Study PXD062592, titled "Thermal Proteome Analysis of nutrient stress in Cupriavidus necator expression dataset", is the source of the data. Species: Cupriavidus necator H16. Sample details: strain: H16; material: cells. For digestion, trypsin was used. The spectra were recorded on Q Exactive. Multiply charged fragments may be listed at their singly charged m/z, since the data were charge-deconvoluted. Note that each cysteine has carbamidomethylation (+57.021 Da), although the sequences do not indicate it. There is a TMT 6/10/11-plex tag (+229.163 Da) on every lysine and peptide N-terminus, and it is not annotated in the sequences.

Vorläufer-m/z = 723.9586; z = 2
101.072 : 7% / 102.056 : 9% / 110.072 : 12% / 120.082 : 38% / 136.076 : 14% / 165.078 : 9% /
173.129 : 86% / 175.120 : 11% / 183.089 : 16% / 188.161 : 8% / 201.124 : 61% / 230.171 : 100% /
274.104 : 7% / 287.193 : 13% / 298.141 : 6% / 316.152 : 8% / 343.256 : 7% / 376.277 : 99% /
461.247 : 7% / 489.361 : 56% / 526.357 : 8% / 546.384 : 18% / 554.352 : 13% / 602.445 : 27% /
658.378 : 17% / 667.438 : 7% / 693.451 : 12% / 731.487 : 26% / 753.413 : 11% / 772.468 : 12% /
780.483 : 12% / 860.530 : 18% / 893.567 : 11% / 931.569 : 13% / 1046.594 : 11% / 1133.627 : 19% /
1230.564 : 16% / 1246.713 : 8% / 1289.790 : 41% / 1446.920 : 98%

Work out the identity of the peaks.
376.277 [y1], 489.361 [y2], 546.384 [y3], 693.451 [y4], 780.483 [y5], 893.567 [y6], 287.193 [b1], 554.352 [b4], 667.438 [b5], 526.357 [a4], 1446.920 [precursor], 120.082 [Imm-F], 230.171 [whole tag]

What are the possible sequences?
- GPGILSFGLK, secure

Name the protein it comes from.
Aminotransferase class I/II-fold pyridoxal phosphate-dependent enzyme (metY2, Q0JZ13), residues 336 to 345.

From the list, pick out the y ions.
y1, y2, y3, y4, y5 and y6.

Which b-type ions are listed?
b1, b4 and b5.